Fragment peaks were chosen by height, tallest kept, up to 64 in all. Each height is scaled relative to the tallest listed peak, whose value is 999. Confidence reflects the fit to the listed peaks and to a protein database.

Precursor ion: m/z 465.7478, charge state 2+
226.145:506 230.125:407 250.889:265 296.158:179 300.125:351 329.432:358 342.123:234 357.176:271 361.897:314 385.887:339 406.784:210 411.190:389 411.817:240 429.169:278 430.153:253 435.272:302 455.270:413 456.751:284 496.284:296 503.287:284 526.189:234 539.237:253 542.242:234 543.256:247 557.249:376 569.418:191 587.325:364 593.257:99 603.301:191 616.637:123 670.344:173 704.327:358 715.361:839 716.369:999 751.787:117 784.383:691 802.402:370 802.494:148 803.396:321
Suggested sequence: KSPDEINK
Reliability: confident, 99%
Precursor mass error: -0.8 ppm
Matched intensity: 33%
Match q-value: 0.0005
From protein: Xth-1, exodeoxyribonuclease III (xth-1, Q57DN4)
Protein positions: 71-78
Protein's organism: Brucella abortus
Order not shown by the fragments: P3-D4
Ion assignments:
715.361,y6+
784.383,b7+
411.190,b4-NH3+
557.249,b5+
802.402,y7+
456.751,precursor-H2O++
503.287,y4+
357.176,int(EIN)
539.237,b5-H2O+
296.158,b3-NH3+
670.344,b6+

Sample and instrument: The sample was prepared from Brucella abortus. For digestion, trypsin was used. The data come from timsTOF Pro.